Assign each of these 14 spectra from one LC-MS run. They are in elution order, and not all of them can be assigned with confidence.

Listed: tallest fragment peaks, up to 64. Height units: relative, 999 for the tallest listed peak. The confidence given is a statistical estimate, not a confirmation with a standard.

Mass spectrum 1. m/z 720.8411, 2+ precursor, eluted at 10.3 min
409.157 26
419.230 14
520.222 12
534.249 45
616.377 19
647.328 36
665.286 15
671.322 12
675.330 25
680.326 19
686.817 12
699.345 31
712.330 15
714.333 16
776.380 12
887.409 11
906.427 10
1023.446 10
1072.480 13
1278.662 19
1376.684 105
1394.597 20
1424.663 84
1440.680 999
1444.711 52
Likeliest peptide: M[Oxidation]NFKQELN[Deamidated]GNTK - 0.85
PTMs: oxidation on M1 and deamidation on N8
Formula: C60H97N17O22S
Calculated monoisotopic mass: 1439.6715 Da
Share of listed intensity explained: 72%
Bonds covered: 5 of 11
Residues whose order the peaks leave open: M1-F3, K4-Q5, G9-K12
Interpreted peaks: b3 (409.157); y4 (419.230); b4-NH3 (520.222); y5 (534.249); y6 (647.328); parent-NH3²⁺ (712.330); y7 (776.380); y8-NH3 (887.409); parent (1440.680)

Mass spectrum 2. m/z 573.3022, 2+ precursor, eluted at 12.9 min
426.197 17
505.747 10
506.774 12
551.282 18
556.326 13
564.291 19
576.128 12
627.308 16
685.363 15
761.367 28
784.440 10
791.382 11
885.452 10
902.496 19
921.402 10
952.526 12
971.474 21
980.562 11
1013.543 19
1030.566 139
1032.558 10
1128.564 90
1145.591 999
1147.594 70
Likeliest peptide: DQTVEELRR - 0.85
PTMs: none
Formula: C46H80N16O18
Calculated monoisotopic mass: 1144.5836 Da
Share of listed intensity explained: 81%
Bonds covered: 3 of 8
Residues whose order the peaks leave open: T3-R8
Interpreted peaks: b4-H2O (426.197); y8-H2O²⁺ (506.774); y4-NH3 (556.326); parent-H2O²⁺ (564.291); y5-NH3 (685.363); y6-NH3 (784.440); y7 (902.496); b8 (971.474); y8-NH3 (1013.543); y8 (1030.566); parent (1145.591)

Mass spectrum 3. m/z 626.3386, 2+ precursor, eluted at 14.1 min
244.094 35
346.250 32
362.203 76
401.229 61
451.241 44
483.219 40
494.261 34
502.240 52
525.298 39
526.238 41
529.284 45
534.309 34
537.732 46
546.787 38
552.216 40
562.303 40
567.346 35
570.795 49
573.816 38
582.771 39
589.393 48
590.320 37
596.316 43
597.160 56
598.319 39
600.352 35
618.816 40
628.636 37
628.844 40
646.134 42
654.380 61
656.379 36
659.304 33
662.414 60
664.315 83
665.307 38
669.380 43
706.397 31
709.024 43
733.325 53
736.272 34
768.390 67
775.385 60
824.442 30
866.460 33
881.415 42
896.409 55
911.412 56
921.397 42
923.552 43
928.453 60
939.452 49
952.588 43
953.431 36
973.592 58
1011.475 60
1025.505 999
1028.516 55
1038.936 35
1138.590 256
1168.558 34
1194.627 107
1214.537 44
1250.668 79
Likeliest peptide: LLPH[Oxidation]ANEVSQK - 0.65
Interpreted peaks: y3 (362.203); y5 (590.320); y7 (775.385); y8-NH3 (911.412); y8 (928.453); y9 (1025.505); y10 (1138.590)

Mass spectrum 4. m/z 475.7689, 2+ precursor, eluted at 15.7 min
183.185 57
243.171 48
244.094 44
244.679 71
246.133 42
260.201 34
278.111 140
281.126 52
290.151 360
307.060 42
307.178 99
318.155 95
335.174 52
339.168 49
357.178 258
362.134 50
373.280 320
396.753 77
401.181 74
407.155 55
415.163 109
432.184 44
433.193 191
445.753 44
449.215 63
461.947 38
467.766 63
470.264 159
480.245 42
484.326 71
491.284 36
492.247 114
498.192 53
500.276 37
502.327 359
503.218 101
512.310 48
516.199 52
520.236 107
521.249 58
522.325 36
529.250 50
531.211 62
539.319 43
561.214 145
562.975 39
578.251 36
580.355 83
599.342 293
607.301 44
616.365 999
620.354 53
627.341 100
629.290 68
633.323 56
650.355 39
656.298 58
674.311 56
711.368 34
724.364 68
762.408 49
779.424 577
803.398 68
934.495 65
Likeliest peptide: K[Carbamyl]YNELLK - 0.60; alternatively [Carbamyl]-KYNELLK - 0.30
The doubt is over which residue is modified.
Interpreted peaks for the leading candidate: y2-NH3 (243.171); internal NE (244.094); y2 (260.201); internal YN (278.111); a2 (307.178); b2 (335.174); internal NEL-H2O (339.168); internal NEL (357.178); y3 (373.280); internal YNE (407.155); b3-NH3 (432.184); b3 (449.215); internal NELL (470.264); y4 (502.327); internal YNEL (520.236); b4 (578.251); y5-NH3 (599.342); y5 (616.365); b5-NH3 (674.311); y6-NH3 (762.408); y6 (779.424)

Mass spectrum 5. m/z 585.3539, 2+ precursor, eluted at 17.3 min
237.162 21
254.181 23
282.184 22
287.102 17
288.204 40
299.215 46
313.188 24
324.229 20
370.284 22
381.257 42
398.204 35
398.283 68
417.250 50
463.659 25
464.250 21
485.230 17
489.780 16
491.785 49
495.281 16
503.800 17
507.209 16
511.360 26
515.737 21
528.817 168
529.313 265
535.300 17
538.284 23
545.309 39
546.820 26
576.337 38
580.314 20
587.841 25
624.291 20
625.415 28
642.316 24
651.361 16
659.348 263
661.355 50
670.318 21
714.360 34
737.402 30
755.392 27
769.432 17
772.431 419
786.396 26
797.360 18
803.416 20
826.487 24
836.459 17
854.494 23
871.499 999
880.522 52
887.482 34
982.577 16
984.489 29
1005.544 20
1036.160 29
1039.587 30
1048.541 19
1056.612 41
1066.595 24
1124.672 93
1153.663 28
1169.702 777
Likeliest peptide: IK[Carbamidomethyl]VLNQELR - 0.90
PTMs: carbamidomethylation on K2
Formula: C51H92N16O15
Calculated monoisotopic mass: 1168.6928 Da
Share of listed intensity explained: 69%
Bonds covered: 7 of 8
Residues whose order the peaks leave open: L8-R9
Interpreted peaks: b2-NH3 (282.184); y2 (288.204); a3 (370.284); b3-NH3 (381.257); b3 (398.283); y3 (417.250); b8-NH3²⁺ (489.780); b4 (511.360); y8²⁺ (528.817); y4 (545.309); parent-H2O²⁺ (576.337); b5 (625.415); y5-NH3 (642.316); y5 (659.348); y6-NH3 (755.392); y6 (772.431); y7 (871.499); y8-NH3 (1039.587); y8 (1056.612); parent (1169.702)

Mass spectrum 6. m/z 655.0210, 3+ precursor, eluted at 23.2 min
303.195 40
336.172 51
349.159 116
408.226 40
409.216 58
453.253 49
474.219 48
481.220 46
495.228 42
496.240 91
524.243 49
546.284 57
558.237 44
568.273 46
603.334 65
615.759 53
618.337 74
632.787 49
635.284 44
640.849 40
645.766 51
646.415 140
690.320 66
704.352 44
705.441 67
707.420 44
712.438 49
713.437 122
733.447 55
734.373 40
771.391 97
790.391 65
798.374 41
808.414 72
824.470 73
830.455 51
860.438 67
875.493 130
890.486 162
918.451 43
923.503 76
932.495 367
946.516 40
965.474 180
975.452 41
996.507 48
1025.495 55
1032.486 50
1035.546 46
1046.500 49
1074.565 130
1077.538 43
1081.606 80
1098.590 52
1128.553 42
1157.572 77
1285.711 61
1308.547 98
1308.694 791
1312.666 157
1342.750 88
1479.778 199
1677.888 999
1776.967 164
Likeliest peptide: VSVPTH[Carbamidomethyl]PEAVGDASLTVVK - 0.25; alternatively VSVPTHPEAVGD[Carbamidomethyl]ASLTVVK - 0.05; alternatively VSVPTHPE[Carbamidomethyl]AVGDASLTVVK - 0.05
The doubt is over which residue is modified.
Interpreted peaks for the leading candidate: y8-NH3²⁺ (408.226); y6 (646.415); internal PTH[Carbamidomethyl]PEA (690.320); y16-H2O²⁺ (830.455); y18-H2O²⁺ (923.503); y18²⁺ (932.495); b10 (1074.565); y13 (1285.711); y14 (1479.778); y16 (1677.888); y17 (1776.967)

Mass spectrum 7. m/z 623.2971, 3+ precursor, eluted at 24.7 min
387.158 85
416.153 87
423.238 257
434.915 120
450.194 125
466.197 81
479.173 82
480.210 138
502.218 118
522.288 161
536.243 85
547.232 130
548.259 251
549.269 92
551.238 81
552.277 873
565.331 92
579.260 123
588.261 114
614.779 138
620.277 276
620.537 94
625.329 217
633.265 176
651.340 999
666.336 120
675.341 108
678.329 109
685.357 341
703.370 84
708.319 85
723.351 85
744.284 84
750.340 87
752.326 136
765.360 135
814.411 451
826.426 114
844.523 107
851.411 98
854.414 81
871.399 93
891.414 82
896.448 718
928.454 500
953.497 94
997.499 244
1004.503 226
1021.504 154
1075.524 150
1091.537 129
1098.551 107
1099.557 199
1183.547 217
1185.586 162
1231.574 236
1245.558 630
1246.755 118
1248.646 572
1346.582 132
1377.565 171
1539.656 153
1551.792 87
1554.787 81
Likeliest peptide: YKEDFSTTGT[Dehydrated]AYFEVK - 0.35
Interpreted peaks: y4 (522.288); b4 (536.243); y5 (685.357); b6-H2O (752.326); b7 (871.399); y8 (896.448); y9 (997.499); y10 (1098.551); b11 (1183.547); y11 (1185.586); b12 (1346.582)

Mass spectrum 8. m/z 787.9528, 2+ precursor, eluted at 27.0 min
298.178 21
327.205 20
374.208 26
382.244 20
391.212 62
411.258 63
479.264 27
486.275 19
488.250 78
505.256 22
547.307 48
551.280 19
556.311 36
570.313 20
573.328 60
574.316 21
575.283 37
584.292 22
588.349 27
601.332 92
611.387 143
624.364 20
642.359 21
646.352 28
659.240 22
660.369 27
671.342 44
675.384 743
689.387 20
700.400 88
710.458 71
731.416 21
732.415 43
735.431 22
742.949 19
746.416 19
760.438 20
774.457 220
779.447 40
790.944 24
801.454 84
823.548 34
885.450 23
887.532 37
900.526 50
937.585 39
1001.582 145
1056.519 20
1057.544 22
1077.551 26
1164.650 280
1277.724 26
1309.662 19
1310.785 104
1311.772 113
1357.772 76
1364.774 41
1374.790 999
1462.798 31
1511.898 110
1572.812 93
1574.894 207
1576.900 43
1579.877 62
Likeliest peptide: LSPIYNLVPVK[Carbamidomethyl]M[Oxidation]K - 0.65; alternatively LSPIYNLVPVKM[Oxidation]K[Carbamidomethyl] - 0.05
The doubt is over which residue is modified.
Interpreted peaks for the leading candidate: b3 (298.178); internal NLV (327.205); internal PIY (374.208); internal PVK[Carbamidomethyl] (382.244); b4 (411.258); y3 (479.264); internal PIYN (488.250); b5-H2O (556.311); b5 (574.316); internal PIYNL (601.332); y5-CH4SO (611.387); b6-NH3 (671.342); y5 (675.384); internal PIYNLV (700.400); y6-CH4SO (710.458); y12²⁺ (731.416); y6 (774.457); parent-NH3²⁺ (779.447); b7 (801.454); y7 (887.532); b8 (900.526); y8-CH4SO (937.585); y8 (1001.582); y9 (1164.650); y10 (1277.724); y11-CH4SO (1310.785); y11-NH3 (1357.772); y11 (1374.790); parent (1574.894)

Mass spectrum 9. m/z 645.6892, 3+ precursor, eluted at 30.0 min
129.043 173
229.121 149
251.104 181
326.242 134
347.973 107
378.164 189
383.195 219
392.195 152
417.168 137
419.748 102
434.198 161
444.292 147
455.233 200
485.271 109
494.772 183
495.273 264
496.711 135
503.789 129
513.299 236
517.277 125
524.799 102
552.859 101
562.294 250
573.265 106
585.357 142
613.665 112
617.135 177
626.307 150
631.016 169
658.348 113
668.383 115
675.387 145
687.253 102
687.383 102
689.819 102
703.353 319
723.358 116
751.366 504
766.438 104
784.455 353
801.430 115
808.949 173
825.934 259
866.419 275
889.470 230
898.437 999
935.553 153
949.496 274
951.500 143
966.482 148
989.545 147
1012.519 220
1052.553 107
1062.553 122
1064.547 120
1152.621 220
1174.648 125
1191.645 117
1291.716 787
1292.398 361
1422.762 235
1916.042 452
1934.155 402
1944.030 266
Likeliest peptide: [Carbamidomethyl]-VKDLATVYVDVLKDSGR - 0.45; alternatively VK[Carbamidomethyl]DLATVYVDVLKDSGR - 0.25
The doubt is over which residue is modified.
Interpreted peaks for the leading candidate: internal YVD (378.164); b3-NH3 (383.195); y4-NH3 (417.168); y4 (434.198); y9²⁺ (494.772); b4 (513.299); y5 (562.294); y6-NH3 (658.348); y6 (675.387); b12²⁺ (687.383); b7-H2O (766.438); b7 (784.455); b14²⁺ (808.949); y15²⁺ (825.934); y8 (889.470); y13 (1422.762)

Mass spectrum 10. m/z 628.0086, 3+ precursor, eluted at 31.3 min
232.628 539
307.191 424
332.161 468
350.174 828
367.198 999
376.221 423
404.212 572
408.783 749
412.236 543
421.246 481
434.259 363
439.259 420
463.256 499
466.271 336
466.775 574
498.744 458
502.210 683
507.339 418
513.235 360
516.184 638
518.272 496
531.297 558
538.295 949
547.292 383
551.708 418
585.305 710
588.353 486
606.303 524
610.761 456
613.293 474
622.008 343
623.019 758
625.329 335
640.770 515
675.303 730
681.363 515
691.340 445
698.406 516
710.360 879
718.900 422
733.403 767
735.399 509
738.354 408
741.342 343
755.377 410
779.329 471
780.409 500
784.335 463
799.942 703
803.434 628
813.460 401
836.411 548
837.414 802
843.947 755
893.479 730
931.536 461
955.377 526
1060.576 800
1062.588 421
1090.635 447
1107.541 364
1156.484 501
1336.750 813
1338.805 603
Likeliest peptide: PVSYVYLEVVSKHFSK - 0.50
Interpreted peaks: y6²⁺ (367.198); y8²⁺ (466.271); y4 (518.272); parent-H2O³⁺ (622.008); b6-H2O (691.340); y6 (733.403); y13²⁺ (799.942); y8 (931.536); y9 (1060.576); y11 (1336.750)

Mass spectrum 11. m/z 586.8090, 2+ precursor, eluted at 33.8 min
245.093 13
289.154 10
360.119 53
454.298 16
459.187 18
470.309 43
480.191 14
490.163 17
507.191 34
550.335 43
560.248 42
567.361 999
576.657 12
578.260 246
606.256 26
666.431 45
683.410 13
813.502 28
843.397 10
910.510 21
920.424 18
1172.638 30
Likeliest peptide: D[Dehydrated]FDFVPPVVR - 0.60; alternatively DFD[Dehydrated]FVPPVVR - 0.30
The doubt is over which residue is modified.
Interpreted peaks for the leading candidate: b2 (245.093); b3 (360.119); y4 (470.309); b4 (507.191); y5-NH3 (550.335); y5 (567.361); a5 (578.260); b5 (606.256); y6 (666.431); y7 (813.502); y8-H2O (910.510)

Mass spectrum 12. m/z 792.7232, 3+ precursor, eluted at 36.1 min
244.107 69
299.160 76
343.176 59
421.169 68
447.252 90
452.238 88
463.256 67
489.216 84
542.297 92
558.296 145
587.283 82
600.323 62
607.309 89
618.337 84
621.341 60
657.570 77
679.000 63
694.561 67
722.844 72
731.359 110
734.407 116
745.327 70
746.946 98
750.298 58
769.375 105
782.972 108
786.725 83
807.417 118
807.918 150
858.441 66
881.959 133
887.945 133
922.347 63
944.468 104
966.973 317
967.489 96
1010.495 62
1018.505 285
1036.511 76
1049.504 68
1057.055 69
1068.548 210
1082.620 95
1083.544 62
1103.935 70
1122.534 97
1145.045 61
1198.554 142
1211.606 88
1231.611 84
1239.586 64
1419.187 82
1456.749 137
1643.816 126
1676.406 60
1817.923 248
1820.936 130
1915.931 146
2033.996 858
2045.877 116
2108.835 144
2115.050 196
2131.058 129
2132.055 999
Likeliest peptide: GWVTDGFSSLKDYWSTVK[Carbamidomethyl]DK - 0.50; alternatively GWVTDGFSSLKDYWSTVKD[Carbamidomethyl]K - 0.20
The doubt is over which residue is modified.
Interpreted peaks for the leading candidate: b2 (244.107); b3 (343.176); y3 (447.252); y7-NH3²⁺ (452.238); y6 (734.407); b7-H2O (745.327); parent-H2O³⁺ (786.725); y13²⁺ (807.417); y13²⁺ 13C (807.918); y16²⁺ (966.973); b18-NH3²⁺ (1049.504); y8 (1083.544); y9 (1198.554); y15 (1817.923); y16-NH3 (1915.931); y17 (2033.996); b18 (2115.050)

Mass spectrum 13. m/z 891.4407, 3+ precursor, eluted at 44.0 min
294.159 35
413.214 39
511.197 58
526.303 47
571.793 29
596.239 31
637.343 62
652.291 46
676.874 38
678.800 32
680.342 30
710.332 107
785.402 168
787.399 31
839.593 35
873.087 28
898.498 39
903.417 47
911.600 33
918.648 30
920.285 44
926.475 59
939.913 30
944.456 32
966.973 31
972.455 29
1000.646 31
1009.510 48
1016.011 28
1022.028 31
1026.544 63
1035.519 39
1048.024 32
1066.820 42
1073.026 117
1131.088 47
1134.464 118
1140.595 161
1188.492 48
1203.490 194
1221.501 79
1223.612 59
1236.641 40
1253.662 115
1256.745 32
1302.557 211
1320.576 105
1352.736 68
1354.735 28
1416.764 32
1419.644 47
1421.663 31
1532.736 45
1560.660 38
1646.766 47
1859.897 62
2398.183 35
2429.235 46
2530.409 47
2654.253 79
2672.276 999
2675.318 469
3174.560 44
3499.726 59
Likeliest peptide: RM[Oxidation]PC[Carbamidomethyl]AED[Dehydrated]YLSVVLNQLC[Carbamidomethyl]VLHEK - 0.40; alternatively RM[Oxidation]PC[Carbamidomethyl]AE[Dehydrated]DYLSVVLNQLC[Carbamidomethyl]VLHEK - 0.30; alternatively RMP[Oxidation]C[Carbamidomethyl]AE[Dehydrated]DYLSVVLNQLC[Carbamidomethyl]VLHEK - 0.15
The doubt is over which residue is modified.
Interpreted peaks for the leading candidate: y3 (413.214); b8²⁺ (511.197); y4 (526.303); y11²⁺ (676.874); b12²⁺ (710.332); y6 (785.402); y7 (898.498); b16²⁺ (944.456); y8-NH3 (1009.510); y8 (1026.544); y18-NH3²⁺ (1048.024); b9 (1134.464); y9 (1140.595); b10-H2O (1203.490); b10 (1221.501); y10-NH3 (1236.641); y10 (1253.662); b11-H2O (1302.557); b11 (1320.576); y11 (1352.736); b12 (1419.644); b13 (1532.736); b14 (1646.766)

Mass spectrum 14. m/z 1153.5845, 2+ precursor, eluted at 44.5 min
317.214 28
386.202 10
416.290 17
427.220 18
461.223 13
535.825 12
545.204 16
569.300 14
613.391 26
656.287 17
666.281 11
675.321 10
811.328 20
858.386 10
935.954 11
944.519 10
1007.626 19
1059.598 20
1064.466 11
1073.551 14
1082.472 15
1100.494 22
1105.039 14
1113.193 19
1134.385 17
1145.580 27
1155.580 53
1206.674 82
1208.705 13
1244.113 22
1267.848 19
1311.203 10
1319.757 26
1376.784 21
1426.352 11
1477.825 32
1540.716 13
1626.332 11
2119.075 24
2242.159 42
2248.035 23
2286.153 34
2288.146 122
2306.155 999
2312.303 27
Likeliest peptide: none found

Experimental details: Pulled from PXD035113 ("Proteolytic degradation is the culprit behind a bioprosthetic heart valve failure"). Species sampled: Homo sapiens. Protease: trypsin. The data come from maXis.